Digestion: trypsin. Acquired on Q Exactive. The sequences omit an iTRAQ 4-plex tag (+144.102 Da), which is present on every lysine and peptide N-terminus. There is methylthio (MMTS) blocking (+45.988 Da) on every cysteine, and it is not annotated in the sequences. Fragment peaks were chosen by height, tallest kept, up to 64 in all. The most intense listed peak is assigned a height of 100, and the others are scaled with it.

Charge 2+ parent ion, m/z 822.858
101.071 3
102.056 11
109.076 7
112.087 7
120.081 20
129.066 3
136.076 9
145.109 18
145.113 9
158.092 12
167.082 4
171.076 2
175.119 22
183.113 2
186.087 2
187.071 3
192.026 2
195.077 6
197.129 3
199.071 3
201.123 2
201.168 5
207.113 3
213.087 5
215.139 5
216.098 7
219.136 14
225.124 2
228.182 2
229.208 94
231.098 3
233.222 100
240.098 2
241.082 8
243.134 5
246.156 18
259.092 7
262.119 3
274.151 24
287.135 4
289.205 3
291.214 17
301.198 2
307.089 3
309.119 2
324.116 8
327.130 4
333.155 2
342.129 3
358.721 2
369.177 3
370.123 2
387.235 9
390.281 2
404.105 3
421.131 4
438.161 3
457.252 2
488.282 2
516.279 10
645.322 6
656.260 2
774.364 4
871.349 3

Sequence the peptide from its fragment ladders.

With m/z 822.858 and charge 2+, the precursor has a neutral mass of 1643.701 Da.

From the C-terminus, the y series, with water plus one proton (19.018) as its origin:
y1 175.119: +156.101 = R
y2 324.116: +148.997 = C(+45.99)
y3 438.161: +114.045 = N
y5 656.260: +218.099 = possibly A + F
y7 871.349: +215.089 = possibly N + T, or Q + S
Delta mass, final y ion to intact peptide (MH+): 773.36 = an unread stretch

b series read N-terminus first; origin at a proton (1.007):
b1 274.151: +273.144 = E with the terminal +144.10
b2 387.235: +113.084 = L/I
b3 516.279: +129.044 = E
b4 645.322: +129.043 = E
b5 774.364: +129.042 = E

Result: ELEEE[215.089][218.099]NCR, incomplete where a mass is shown. Leu and Ile weigh the same, so both are written L.

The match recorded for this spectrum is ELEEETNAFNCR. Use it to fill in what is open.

- TN: calculated 215.091, observed 215.089
- AF: calculated 218.106, observed 218.099
The whole peptide comes to 1643.704 Da, against 1643.701 measured.

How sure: 99%
Peaks accounted for: {"immonium E": 102.056, "immonium R-NH3": 112.087, "immonium F": 120.081, "cleaved tag": 145.109, "y1-NH3": 158.092, "y1": 175.119, "a1": 246.156, "b1": 274.151, "internal TNA": 287.135, "y2-NH3": 307.089, "y2": 324.116, "internal NAF": 333.155, "b2": 387.235, "y3-NH3": 421.131, "y3": 438.161, "a3": 488.282, "b3": 516.279, "b4": 645.322, "y5": 656.260, "b5": 774.364, "y7": 871.349}